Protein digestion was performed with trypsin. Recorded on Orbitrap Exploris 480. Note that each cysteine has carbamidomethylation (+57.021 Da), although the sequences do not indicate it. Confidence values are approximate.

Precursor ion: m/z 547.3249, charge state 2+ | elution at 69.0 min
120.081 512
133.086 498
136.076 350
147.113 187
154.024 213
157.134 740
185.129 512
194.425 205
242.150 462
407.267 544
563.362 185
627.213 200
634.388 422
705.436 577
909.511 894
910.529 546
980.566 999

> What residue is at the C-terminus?
Lysine, i.e. K.

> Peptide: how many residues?
Number of residues: 11.

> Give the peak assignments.
y1 +K (147.113) | y3 +FL (407.267) | y5 +GV (563.362) | y6 +A (634.388) | y7 +A (705.436) | y9 +GF (909.511) | y10 +A (980.566) | b2 +IA (185.129) | b3 +G (242.150) | a2 (157.134) | Imm-F (120.081)

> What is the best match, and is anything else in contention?
IAGFAAGVFLK 0.99

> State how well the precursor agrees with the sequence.
Theoretical m/z = 547.3239, thus error = +1.9 ppm.

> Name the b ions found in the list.
b2 and b3.

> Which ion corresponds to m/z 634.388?
What appears at m/z 634.388 is y6, namely the last 6 residues (AGVFLK), charge 1+.

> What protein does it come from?
DNA, SC003 (AO090003000220, Q2ULY3, Aspergillus oryzae), residues 200 to 210.